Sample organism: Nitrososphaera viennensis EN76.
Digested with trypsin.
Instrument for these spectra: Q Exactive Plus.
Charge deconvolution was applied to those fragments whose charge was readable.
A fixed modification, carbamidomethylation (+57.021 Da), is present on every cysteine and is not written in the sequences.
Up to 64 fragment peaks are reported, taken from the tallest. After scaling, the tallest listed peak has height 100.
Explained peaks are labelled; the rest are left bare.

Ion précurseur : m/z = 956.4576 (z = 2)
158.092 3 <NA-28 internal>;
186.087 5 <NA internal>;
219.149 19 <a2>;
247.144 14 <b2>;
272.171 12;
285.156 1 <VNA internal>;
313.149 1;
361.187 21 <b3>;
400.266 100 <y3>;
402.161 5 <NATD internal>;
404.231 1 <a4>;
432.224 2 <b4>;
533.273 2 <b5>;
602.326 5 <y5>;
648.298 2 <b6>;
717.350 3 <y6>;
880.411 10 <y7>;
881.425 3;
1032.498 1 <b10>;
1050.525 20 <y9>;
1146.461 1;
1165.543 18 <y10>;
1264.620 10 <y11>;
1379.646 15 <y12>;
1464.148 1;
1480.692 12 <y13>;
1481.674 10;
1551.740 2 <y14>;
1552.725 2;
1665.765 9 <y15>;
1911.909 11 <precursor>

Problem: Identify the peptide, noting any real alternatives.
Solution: FVNATDVDGIYDSDPRK (high)

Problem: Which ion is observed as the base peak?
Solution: Ion: y3. m/z: 400.266. Corresponds to the last 3 residues (PRK), charge 1+.